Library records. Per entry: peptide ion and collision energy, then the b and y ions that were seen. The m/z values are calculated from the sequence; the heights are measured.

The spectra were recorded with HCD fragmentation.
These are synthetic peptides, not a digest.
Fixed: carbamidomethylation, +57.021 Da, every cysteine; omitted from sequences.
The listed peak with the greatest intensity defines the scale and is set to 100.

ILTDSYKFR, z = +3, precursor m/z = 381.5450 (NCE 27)
<pre>
175.119; 6.8 y1
225.645; 0.6 y3^2+
227.175; 6.4 b2
307.176; 2.9 y4^2+
322.187; 12.2 y2
328.223; 0.1 b3
350.692; 30.7 y5^2+
408.206; 25.3 y6^2+
443.250; 0.1 b4
450.282; 17.9 y3
458.730; 100.0 y7^2+
484.758; 0.2 b8^2+
515.272; 52.2 y8^2+
613.346; 11.2 y4
700.378; 25.4 y5
815.405; 25.8 y6
916.452; 9.8 y7
</pre>

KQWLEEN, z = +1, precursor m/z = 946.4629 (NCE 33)
<pre>
133.061; 43.0 y1
257.161; 52.1 b2
262.103; 13.9 y2
391.146; 18.6 y3
443.240; 100.0 b3
504.230; 29.4 y4
556.324; 76.1 b4
685.367; 48.3 b5
690.309; 27.2 y5
814.409; 39.6 b6
818.368; 4.7 y6
</pre>

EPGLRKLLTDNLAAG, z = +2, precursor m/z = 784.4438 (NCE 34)
<pre>
147.076; 53.9 y2
218.114; 37.3 y3
227.103; 21.8 b2
562.327; 54.2 b10^2+
619.349; 87.1 b11^2+
671.396; 18.9 y13^2+
675.891; 73.8 b12^2+
681.404; 64.9 b6
711.409; 71.5 b13^2+
719.922; 40.8 y14^2+
746.928; 29.3 b14^2+
794.488; 60.4 b7
907.572; 83.3 b8
1008.620; 27.1 b9
1123.647; 100.0 b10
1237.690; 57.3 b11
1350.774; 24.0 b12
</pre>

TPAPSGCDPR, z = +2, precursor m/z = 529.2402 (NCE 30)
<pre>
175.119; 6.3 y1
199.108; 14.2 b2
270.145; 15.2 b3
272.172; 100.0 y2
367.198; 1.2 b4
394.671; 10.4 y7^2+
430.190; 4.4 y8^2+
454.230; 0.9 b5
478.716; 6.2 y9^2+
547.229; 1.0 y4
604.251; 2.2 y5
671.282; 2.2 b7
691.283; 4.2 y6
786.309; 30.9 b8
788.336; 28.8 y7
859.373; 10.6 y8
</pre>

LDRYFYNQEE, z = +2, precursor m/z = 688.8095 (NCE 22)
<pre>
148.060; 31.1 y1
229.118; 3.9 b2
277.103; 34.0 y2
385.219; 12.9 b3
405.162; 20.4 y3
429.711; 0.9 b6^2+
486.732; 13.0 b7^2+
519.205; 27.8 y4
548.283; 15.4 b4
550.762; 63.6 b8^2+
574.754; 0.4 y8^2+
615.283; 100.0 b9^2+
682.268; 18.1 y5
695.351; 51.7 b5
829.336; 4.5 y6
858.414; 56.9 b6
972.457; 38.5 b7
992.400; 2.6 y7
1100.516; 53.9 b8
1148.501; 2.2 y8
1229.559; 16.6 b9
1263.528; 1.3 y9
</pre>

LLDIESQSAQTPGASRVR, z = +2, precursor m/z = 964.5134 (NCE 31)
<pre>
175.119; 14.9 y1
227.175; 2.0 b2
274.187; 2.2 y2
342.202; 14.9 b3
455.286; 3.1 b4
672.853; 31.4 y13^2+
737.374; 2.2 y14^2+
742.432; 13.5 y7
793.916; 100.0 y15^2+
843.480; 1.9 y8
851.429; 12.9 y16^2+
1129.607; 2.0 y11
</pre>

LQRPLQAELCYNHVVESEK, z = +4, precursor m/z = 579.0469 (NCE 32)
<pre>
147.113; 79.3 y1
242.150; 37.6 b2
276.155; 16.5 y2
363.187; 41.7 y3
368.727; 40.2 b6^2+
398.251; 19.4 b3
404.245; 34.0 b7^2+
414.217; 17.6 y7^2+
468.767; 16.3 b8^2+
492.230; 26.2 y4
495.304; 25.8 b4
552.770; 21.9 y9^2+
591.298; 54.5 y5
608.388; 57.3 b5
632.785; 67.6 y10^2+
689.327; 86.2 y11^2+
690.367; 63.3 y6
691.346; 100.0 y17^3+
723.025; 26.9 b18^3+
734.032; 64.7 y18^3+
736.446; 23.3 b6
753.848; 35.2 y12^2+
789.367; 79.7 y13^2+
812.407; 20.6 b13^2+
827.426; 26.3 y7
936.526; 20.6 b8
941.469; 21.9 y8
1104.532; 20.7 y9
1264.563; 14.9 y10
</pre>

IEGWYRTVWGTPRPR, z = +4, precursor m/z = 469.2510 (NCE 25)
<pre>
175.119; 0.4 y1
243.134; 11.4 b2
263.166; 0.2 y4^2+
272.172; 0.1 y2
290.496; 0.1 y7^3+
300.155; 0.6 b3
313.690; 0.1 y5^2+
342.201; 0.2 y6^2+
409.235; 0.3 y10^3+
435.241; 2.3 y7^2+
453.727; 0.1 b7^2+
463.590; 4.5 y11^3+
484.775; 0.3 y8^2+
486.235; 0.1 b4
503.261; 0.1 b8^2+
525.326; 0.2 y4
525.616; 2.5 y12^3+
535.299; 0.6 y9^2+
544.623; 100.0 y13^3+
587.638; 69.8 y14^3+
</pre>

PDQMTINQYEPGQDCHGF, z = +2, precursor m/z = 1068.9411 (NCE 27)
<pre>
213.087; 1.8 b2
341.146; 16.5 b3
360.167; 3.0 y3
472.186; 8.1 b4
520.197; 3.8 y4
573.234; 10.0 b5
635.224; 4.0 y5
686.318; 13.5 b6
820.304; 2.9 y7
917.357; 100.0 y8
928.419; 8.7 b8
962.901; 3.6 y16^2+
1046.400; 18.4 y9
1091.483; 7.1 b9
1209.463; 13.1 y10
1220.525; 22.6 b10
1451.564; 13.3 y12
</pre>

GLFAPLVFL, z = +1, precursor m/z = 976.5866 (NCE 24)
<pre>
318.181; 14.2 b3
378.239; 2.4 y3
389.218; 19.1 b4
486.271; 8.0 b5
588.376; 91.7 y5
599.355; 29.3 b6
659.413; 13.3 y6
698.424; 100.0 b7
845.492; 40.0 b8
</pre>

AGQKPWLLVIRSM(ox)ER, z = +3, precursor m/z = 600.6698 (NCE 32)
<pre>
129.066; 4.0 b2
175.119; 5.4 y1
257.124; 8.7 b3
304.162; 0.6 y2
385.219; 1.2 b4
453.745; 0.7 y7^2+
482.272; 0.8 b5
510.287; 1.8 y8^2+
538.229; 0.7 y4
566.829; 3.0 y9^2+
659.869; 4.4 y10^2+
668.352; 1.1 b6
708.395; 100.0 y11^2+
772.443; 13.5 y12^2+
781.436; 2.0 b7
807.414; 0.4 y6
813.445; 0.8 b14^2+
836.472; 1.8 y13^2+
864.983; 0.7 y14^2+
894.520; 1.1 b8
993.588; 0.4 b9
</pre>

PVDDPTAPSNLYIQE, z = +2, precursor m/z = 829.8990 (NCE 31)
<pre>
148.060; 5.0 y1
197.128; 7.5 b2
276.119; 61.3 y2
312.155; 13.5 b3
389.203; 19.4 y3
427.182; 71.2 b4
524.235; 4.1 b5
552.266; 6.8 y4
625.283; 14.4 b6
696.320; 100.0 b7
793.373; 1.2 b8
880.405; 2.0 b9
963.478; 34.5 y8
994.448; 31.1 b10
1107.532; 45.2 b11
1270.595; 23.3 b12
1383.679; 5.7 b13
</pre>